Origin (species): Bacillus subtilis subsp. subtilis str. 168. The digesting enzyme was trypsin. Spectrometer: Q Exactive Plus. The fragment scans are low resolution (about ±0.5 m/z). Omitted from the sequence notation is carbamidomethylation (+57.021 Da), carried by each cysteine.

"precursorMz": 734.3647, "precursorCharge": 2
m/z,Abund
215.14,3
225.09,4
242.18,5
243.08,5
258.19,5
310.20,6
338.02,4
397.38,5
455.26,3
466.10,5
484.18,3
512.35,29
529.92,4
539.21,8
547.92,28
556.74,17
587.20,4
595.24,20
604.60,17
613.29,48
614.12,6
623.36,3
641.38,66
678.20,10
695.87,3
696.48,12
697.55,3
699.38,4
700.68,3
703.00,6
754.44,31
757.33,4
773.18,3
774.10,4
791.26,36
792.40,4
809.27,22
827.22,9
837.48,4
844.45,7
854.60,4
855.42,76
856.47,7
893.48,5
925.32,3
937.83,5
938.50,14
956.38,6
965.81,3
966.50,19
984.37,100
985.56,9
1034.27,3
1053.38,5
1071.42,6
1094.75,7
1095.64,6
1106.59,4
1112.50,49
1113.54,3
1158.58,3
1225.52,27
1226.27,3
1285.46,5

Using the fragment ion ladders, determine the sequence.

The precursor ion at m/z 734.3647 carries charge 2+, so its neutral mass is 1466.715 Da.

Starting from water plus a proton (19.018), the y series reads from the C-terminus:
y2 310.20: +291.18 = possibly C(+57.02) + M, or K/Q + Y (order not shown)
y3 397.38: +87.18 = S
y4 512.35: +114.97 = D
y5 641.38: +129.03 = E
y6 754.44: +113.06 = L/I
y7 855.42: +100.98 = T
y8 984.37: +128.95 = E
y9 1112.50: +128.13 = K/Q
y10 1225.52: +113.02 = L/I
Taking the last y ion from MH+ leaves 242.20 = possibly E + L/I, or K/Q + N (order not shown)

Start at 1.007 (a proton) and follow the b series from the N-terminus:
b2 243.08: +242.07 = possibly E + L/I, or K/Q + N (order not shown)
b4 484.18: +241.10 = possibly K/Q + L/I (order not shown)
b5 613.29: +129.11 = E
b7 827.22: +213.93 = possibly D + V, or L/I + T (order not shown)
b8 956.38: +129.16 = E
b9 1071.42: +115.04 = D
b10 1158.58: +87.16 = S
From the end of the b ladder to the whole peptide (MH+, less water): 291.13 = possibly C(+57.02) + M, or K/Q + Y (order not shown)

Reading, N- to C-terminus: (242.07 Da)L(K/Q)ETLEDS(291.18 Da) (unresolved stretches are given as masses). I and L are not distinguished.

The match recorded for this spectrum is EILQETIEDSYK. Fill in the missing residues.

242.07: EI, 242.127 by calculation
291.18: YK, 291.158 by calculation
Peptide mass: 1466.714 Da (calculated).

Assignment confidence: high
Labelled peaks:
- y2, 310.20
- y3, 397.38
- y4, 512.35
- y5, 641.38
- y6, 754.44
- y7, 855.42
- y8, 984.37
- y9, 1112.50
- y9^2+, 556.74
- y10, 1225.52
- b2, 243.08
- b4, 484.18
- b5, 613.29
- b7, 827.22
- b8, 956.38
- b9, 1071.42
- b10, 1158.58
- y5-H2O, 623.36
- y7-H2O, 837.48
- y8-H2O, 966.50
- y9-H2O^2+, 547.92
- y10-H2O^2+, 604.60
- b2-H2O, 225.09
- b5-H2O, 595.24
- b6-H2O, 696.48
- b7-H2O, 809.27
- b8-H2O, 938.50
- b9-H2O, 1053.38
- a2, 215.14
- b5 M+1, 614.12
- b6-H2O M+1, 697.55
- y7 M+1, 856.47
- y8 M+1, 985.56
- y9 M+1, 1113.54